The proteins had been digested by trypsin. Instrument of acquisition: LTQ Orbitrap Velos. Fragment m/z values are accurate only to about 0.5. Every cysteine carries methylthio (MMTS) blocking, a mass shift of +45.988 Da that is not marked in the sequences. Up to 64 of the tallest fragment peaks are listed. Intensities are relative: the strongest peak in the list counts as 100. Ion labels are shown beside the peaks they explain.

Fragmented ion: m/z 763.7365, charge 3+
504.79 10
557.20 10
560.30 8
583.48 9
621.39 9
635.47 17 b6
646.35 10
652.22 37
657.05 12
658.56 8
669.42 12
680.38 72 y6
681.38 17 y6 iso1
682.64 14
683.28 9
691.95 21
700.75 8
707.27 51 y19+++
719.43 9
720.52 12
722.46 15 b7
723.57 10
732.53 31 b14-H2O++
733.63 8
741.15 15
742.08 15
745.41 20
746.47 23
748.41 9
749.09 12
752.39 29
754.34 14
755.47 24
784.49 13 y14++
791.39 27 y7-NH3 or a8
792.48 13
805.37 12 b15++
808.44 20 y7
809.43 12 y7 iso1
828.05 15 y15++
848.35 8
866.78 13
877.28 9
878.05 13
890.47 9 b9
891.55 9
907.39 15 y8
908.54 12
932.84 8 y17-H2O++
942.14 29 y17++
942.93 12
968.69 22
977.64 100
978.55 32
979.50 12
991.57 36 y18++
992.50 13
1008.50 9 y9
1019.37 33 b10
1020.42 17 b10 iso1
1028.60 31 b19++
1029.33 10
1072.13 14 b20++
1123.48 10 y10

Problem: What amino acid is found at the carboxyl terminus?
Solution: Lysine (K)

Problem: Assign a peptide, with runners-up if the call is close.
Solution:
#1 GIHVEVSPAEFDTVQPIHVSK | 0.99

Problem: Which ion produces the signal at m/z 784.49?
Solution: The signal at m/z 784.49 corresponds to y14++, namely the last 14 residues (PAEFDTVQPIHVSK), charge 2+.

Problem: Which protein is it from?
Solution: Electron transfer flavoprotein subunit beta (BEMITA_LOCUS3692, A0A9P0EYD9), residues 84 to 104.

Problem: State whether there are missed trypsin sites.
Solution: None were missed.

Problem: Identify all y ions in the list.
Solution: y6, y7, y8, y9, y10, y14, y15, y17, y18 and y19.